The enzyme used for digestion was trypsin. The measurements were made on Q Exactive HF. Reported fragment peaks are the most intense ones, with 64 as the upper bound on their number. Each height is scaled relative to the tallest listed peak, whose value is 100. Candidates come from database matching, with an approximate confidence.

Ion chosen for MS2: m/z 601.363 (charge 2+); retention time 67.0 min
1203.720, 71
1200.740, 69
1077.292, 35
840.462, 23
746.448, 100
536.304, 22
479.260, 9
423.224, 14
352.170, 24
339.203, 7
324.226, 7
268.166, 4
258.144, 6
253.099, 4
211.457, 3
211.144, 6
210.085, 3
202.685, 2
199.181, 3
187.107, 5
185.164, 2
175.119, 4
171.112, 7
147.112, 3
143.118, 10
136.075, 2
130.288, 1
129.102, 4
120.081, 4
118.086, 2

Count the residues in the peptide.
11 amino acid residues.

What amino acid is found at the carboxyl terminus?
Residue: lysine (K).

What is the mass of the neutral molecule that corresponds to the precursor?
Take the m/z, subtract 1.00728, multiply what remains by 2, and you get 1200.711 Da.

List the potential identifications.
AVSVVPIIFEK
Est. probability: 0.99

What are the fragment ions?
m/z 120.081: imm(F)
m/z 129.102: y1-H2O
m/z 143.118: a2
m/z 147.112: y1
m/z 171.112: b2
m/z 258.144: b3
m/z 324.226: PII internal
m/z 339.203: b4-H2O
m/z 423.224: y3
m/z 536.304: y4
m/z 746.448: y6

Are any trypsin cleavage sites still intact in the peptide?
No missed cleavages.

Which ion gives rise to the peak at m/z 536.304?
The peak at m/z 536.304 belongs to y4, i.e. the last 4 residues (IFEK), charge 1+.